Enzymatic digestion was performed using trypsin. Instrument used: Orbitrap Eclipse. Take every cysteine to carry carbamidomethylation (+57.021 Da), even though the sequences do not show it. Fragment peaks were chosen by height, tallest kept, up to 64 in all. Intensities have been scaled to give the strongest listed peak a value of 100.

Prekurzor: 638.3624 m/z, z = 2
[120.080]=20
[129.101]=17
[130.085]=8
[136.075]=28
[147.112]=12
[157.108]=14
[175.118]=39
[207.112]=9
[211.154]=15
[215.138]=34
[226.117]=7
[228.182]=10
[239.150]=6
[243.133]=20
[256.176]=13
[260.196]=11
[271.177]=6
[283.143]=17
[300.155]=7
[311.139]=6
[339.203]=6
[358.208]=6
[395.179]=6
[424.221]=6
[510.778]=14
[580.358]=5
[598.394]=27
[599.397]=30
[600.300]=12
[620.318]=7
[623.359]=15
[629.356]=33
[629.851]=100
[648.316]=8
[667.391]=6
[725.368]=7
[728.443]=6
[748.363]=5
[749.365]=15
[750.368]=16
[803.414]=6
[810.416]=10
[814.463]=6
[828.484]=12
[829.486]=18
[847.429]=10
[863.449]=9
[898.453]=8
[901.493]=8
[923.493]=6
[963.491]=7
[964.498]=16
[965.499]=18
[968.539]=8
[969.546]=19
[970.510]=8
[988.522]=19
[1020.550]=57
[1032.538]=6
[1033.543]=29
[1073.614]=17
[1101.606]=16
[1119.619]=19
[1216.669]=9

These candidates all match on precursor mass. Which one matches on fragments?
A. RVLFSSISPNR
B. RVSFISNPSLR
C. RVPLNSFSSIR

C: RVPLNSFSSIR.

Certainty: 99%
Peaks accounted for: 175.118 [y1 +R]; 810.416 [y7]; 923.493 [y8 +L]; 1020.550 [y9 +P]; 510.778 [y9(2+)]; 1119.619 [y10 +V]; 256.176 [b2 +RV]; 580.358 [b5 +PLN]; 667.391 [b6 +S]; 814.463 [b7 +F]; 901.493 [b8 +S]; 988.522 [b9 +S]; 1101.606 [b10 +I]; 157.108 [y1-18]; 271.177 [y2-17]; 358.208 [y3-17]; 239.150 [b2-17]; 970.510 [b9-18]; 228.182 [a2]; 1073.614 [a10]; 629.356 [precursor-18(2+)]; 629.851 [precursor-17(2+)]; 120.080 [immonium F]